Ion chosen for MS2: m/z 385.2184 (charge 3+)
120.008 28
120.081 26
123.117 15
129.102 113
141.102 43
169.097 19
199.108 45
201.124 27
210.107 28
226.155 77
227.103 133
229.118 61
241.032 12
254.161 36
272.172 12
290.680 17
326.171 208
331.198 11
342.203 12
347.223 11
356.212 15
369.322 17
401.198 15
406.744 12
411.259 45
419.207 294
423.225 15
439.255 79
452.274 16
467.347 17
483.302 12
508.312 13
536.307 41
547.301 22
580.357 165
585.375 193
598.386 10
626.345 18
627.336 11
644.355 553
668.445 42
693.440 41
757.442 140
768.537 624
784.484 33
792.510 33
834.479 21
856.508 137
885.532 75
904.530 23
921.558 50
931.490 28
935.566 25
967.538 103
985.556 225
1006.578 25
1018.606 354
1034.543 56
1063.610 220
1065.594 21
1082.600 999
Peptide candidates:
  APEVLPKPRM[Oxidation] [confident]
Chemical formula: C51H88N14O14S | Calculated mass: 1152.6325 Da | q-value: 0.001 | Protein's organism: Homo sapiens | Neutral mass: 1152.633 Da | Order not fixed by the main ion series: P8-M10
Peak annotations:
m/z 1082.600: y9
m/z 644.355: y5
m/z 1018.606: y9-CH4SO
m/z 419.207: y3
m/z 985.556: y8
m/z 326.171: int. PEV
m/z 580.357: y5-CH4SO
m/z 757.442: y6
m/z 856.508: y7
m/z 227.103: int. PE
m/z 967.538: y8-H2O
m/z 439.255: int. PEVL
m/z 226.155: int. PK
m/z 229.118: int. EV
m/z 921.558: y8-CH4SO
m/z 199.108: int. PE-CO
m/z 141.102: a2
m/z 536.307: int. PEVLP
m/z 693.440: y6-CH4SO
m/z 254.161: int. PR
m/z 792.510: y7-CH4SO
m/z 210.107: y3 2+
m/z 201.124: int. EV-CO
m/z 547.301: y4
m/z 169.097: b2
m/z 401.198: y3-H2O
m/z 342.203: int. EVL
m/z 483.302: y4-CH4SO
m/z 627.336: y5-NH3

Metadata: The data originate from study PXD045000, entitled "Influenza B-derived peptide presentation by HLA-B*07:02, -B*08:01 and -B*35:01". Taxonomy: Homo sapiens. Protease: none. MS/MS acquired on Q Exactive.